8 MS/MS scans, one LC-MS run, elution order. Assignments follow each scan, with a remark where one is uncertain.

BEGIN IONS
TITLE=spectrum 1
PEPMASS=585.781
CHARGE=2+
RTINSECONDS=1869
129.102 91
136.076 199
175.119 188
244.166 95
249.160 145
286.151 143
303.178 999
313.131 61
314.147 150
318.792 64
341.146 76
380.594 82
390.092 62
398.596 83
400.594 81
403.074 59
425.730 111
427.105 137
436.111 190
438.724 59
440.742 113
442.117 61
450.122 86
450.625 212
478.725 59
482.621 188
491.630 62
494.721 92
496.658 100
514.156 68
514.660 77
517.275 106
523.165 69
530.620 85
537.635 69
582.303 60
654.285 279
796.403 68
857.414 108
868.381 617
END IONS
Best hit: [Formyl]-ERPQDVDQR - low
Marked peaks: 175.119 is y1+; 286.151 is a2+; 303.178 is y2+; 314.147 is b2+; 341.146 is internal-PQD; 517.275 is y4+; 654.285 is b5+; 857.414 is y7+; 868.381 is b7+

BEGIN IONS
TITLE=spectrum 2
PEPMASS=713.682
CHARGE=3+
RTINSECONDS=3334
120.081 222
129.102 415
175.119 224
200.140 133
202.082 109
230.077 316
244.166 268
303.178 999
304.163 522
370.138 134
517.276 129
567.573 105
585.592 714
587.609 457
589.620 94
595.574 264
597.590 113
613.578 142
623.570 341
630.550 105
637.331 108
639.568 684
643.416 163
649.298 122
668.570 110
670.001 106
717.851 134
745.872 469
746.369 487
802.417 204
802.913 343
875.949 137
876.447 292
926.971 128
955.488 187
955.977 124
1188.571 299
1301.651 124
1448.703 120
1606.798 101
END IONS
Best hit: NDGTFIGYKERPQ[Deamidated]DVDQR - fairly high
Theoretical neutral mass: 2138.0029 Da | Backbone bonds with an ion: 9 of 17 | Order not fixed by the main ion series: N1-D2, Y8-D14, V15-D16
Marked peaks: 120.081 is immonium F; 175.119 is y1+; 202.082 is a2+; 230.077 is b2+; 303.178 is y2+; 370.138 is b4-H2O+; 517.276 is y4+; 717.851 is y11++; 746.369 is y12++; 802.913 is y13++; 876.447 is y14++; 926.971 is y15++; 955.488 is y16++

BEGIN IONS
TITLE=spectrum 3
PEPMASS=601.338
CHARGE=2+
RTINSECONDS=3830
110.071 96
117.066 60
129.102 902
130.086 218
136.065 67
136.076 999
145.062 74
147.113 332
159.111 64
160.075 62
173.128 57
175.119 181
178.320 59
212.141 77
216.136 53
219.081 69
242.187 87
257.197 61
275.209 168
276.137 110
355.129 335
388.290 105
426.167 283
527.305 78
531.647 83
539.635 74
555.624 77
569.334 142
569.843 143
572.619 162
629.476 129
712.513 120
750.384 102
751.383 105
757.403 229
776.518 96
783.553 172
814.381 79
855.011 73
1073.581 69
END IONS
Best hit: [Formyl]-YYAM[Oxidation]KILKK - fairly high
Theoretical neutral mass: 1200.6577 Da | Backbone bonds with an ion: 6 of 8 | Order not fixed by the main ion series: Y1-Y2, K5-I6
Marked peaks: 129.102 is y1-H2O+; 130.086 is y1-NH3+; 136.076 is immonium Y; 147.113 is y1+; 219.081 is internal-AM[Oxidation]; 242.187 is internal-KI; 257.197 is y2-H2O+; 275.209 is y2+; 276.137 is internal-M[Oxidation]K; 355.129 is b2+; 388.290 is y3+; 426.167 is b3+; 569.334 is p-CH4SO++; 629.476 is y5+; 712.513 is y6-CH4SO+; 750.384 is b6-CH4SO+; 776.518 is y6+; 814.381 is b6+

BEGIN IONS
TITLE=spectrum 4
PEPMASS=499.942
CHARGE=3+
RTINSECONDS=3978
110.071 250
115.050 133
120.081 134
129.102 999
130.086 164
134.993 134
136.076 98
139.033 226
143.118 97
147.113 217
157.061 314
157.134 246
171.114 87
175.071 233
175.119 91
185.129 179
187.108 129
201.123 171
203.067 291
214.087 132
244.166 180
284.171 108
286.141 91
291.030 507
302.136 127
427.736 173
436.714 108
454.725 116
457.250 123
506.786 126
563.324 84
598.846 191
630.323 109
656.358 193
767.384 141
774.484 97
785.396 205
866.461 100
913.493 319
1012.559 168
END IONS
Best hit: SDVAIVKEGW[Oxidation]LHK - medium
Marked peaks: 110.071 is immonium H; 129.102 is y1-H2O+; 130.086 is y1-NH3+; 147.113 is y1+; 175.071 is a2+; 203.067 is b2+; 284.171 is y2+; 286.141 is internal-DVA; 302.136 is b3+; 457.250 is y7++; 506.786 is y8++; 563.324 is y9++; 598.846 is y10++; 656.358 is y5+; 767.384 is y6-H2O+; 785.396 is y6+; 913.493 is y7+; 1012.559 is y8+

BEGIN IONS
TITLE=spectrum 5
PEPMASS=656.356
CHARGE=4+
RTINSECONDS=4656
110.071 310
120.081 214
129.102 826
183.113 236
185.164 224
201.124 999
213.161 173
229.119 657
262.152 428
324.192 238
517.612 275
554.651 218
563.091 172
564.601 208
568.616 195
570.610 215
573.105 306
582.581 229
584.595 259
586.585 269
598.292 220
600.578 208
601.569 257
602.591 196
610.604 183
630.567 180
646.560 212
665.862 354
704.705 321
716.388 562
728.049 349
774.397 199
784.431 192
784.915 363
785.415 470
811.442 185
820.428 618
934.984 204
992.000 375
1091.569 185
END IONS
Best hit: EVIVAKDEVAHTLTENRVLQN[Deamidated]SR - medium; or EVIVAKDEVAHTLTEN[Deamidated]RVLQNSR - very low
The fragments leave the site open.
Marked peaks (top candidate): 110.071 is immonium H; 185.164 is internal-VI-CO; 201.124 is a2+; 213.161 is internal-VI; 229.119 is b2+; 262.152 is y2+; 324.192 is b3-H2O+; 665.862 is y11++; 716.388 is y12++; 728.049 is y19+++; 784.915 is y13++; 785.415 is y13++ 13C; 820.428 is y14++; 992.000 is y17++; 1091.569 is y19++

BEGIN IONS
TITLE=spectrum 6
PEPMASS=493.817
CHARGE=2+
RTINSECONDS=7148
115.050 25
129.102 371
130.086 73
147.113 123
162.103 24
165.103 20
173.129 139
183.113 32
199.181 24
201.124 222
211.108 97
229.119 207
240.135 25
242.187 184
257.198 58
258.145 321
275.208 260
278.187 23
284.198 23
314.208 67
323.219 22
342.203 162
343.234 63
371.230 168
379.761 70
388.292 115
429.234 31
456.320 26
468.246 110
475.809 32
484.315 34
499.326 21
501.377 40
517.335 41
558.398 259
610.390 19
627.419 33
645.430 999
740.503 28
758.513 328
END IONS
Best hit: [Formyl]-SLLSGLLKK - fairly high
Theoretical neutral mass: 985.6172 Da | Backbone bonds with an ion: 7 of 8 | Order not fixed by the main ion series: S1-L2
Marked peaks: 129.102 is y1-H2O+; 130.086 is y1-NH3+; 147.113 is y1+; 201.124 is a2+; 211.108 is b2-H2O+; 229.119 is b2+; 240.135 is internal-LSG-H2O; 242.187 is internal-LK; 257.198 is y2-H2O+; 258.145 is internal-LSG; 275.208 is y2+; 284.198 is internal-GLL; 314.208 is a3+; 323.219 is y6++; 342.203 is b3+; 371.230 is internal-LLSG; 379.761 is y7++; 388.292 is y3+; 429.234 is b4+; 468.246 is b5-H2O+; 501.377 is y4+; 558.398 is y5+; 627.419 is y6-H2O+; 645.430 is y6+; 740.503 is y7-H2O+; 758.513 is y7+

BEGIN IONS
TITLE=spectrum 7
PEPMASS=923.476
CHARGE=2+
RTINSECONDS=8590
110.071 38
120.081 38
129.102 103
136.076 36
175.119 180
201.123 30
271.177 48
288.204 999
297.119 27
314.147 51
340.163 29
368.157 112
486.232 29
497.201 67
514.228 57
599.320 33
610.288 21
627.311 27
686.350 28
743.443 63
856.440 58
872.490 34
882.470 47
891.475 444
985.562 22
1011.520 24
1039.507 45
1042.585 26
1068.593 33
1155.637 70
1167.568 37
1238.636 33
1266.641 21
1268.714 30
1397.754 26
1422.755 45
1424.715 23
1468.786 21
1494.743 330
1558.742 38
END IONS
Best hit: [Formyl]-ERAEISM[Oxidation]LEGAVLDIR - fairly high
Theoretical neutral mass: 1844.9302 Da | Backbone bonds with an ion: 8 of 15 | Order not fixed by the main ion series: E1-R2, A3-E4, S6-M7, G10-D14
Marked peaks: 175.119 is y1+; 201.123 is internal-IS; 271.177 is y2-NH3+; 288.204 is y2+; 297.119 is b2-NH3+; 314.147 is b2+; 368.157 is b3-NH3+; 486.232 is a4+; 497.201 is b4-NH3+; 514.228 is b4+; 599.320 is a5+; 610.288 is b5-NH3+; 627.311 is b5+; 743.443 is y7+; 872.490 is y8+; 891.475 is p-CH4SO++; 985.562 is y9+; 1039.507 is b9-CH4SO+; 1155.637 is y11-CH4SO+; 1167.568 is b11-CH4SO+; 1266.641 is b12-CH4SO+; 1494.743 is b14-CH4SO+; 1558.742 is b14+

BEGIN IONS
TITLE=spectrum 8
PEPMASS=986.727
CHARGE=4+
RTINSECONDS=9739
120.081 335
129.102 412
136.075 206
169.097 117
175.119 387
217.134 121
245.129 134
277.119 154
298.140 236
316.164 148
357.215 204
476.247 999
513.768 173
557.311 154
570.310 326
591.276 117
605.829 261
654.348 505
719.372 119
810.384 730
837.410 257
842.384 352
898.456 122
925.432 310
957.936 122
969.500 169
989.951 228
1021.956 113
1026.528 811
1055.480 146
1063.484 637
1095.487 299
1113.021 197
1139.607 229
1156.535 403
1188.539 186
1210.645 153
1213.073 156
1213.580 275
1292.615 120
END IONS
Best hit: KLDPAEPFAGLASSALSVFETEPGGGGM[Oxidation]RW[Dioxidation]FVDTAER - very low; or KLDPAEPFAGLASSALSVFETEP[Oxidation]GGGGMRW[Dioxidation]FVDTAER - very low
The fragments leave the site open.
Marked peaks (top candidate): 120.081 is immonium F; 169.097 is internal-PA; 175.119 is y1+; 217.134 is internal-PF-CO; 245.129 is internal-PF; 277.119 is internal-FE; 298.140 is internal-PAE; 316.164 is internal-PFA; 357.215 is b3+; 476.247 is y4+; 513.768 is b10++; 557.311 is internal-PFAGLA; 570.310 is b11++; 591.276 is y5+; 605.829 is b12++; 654.348 is b6+; 719.372 is b15-H2O++; 810.384 is y15-CH4SO++; 837.410 is y7+; 842.384 is y15++; 969.500 is b9+; 989.951 is y18-CH4SO++; 1021.956 is y18++; 1026.528 is b10+; 1055.480 is y8+; 1063.484 is y19-CH4SO++; 1095.487 is y19++; 1139.607 is b11+; 1156.535 is y21-CH4SO++; 1188.539 is y21++; 1210.645 is b12+

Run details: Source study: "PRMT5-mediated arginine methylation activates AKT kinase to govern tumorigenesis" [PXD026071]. The sample is from Homo sapiens. The study asks whether arginine methylation directly regulates AKT kinase activity and identifies PRMT5-mediated symmetric dimethylation of AKT1 at R391. For mass spectrometry, HA-AKT1 was expressed in HEK293T cells, immunoprecipitated, gel-purified and digested to map the methylation site. Sample conditions: strain: HEK293T; material: cells; genotype: HA-AKT1 overexpression; time: 48 h post transfection; extract: HA immunoprecipitation, AKT1 gel band. The peptides result from digestion with trypsin. Fragmentation by HCD; spectra measured on Orbitrap Fusion Lumos.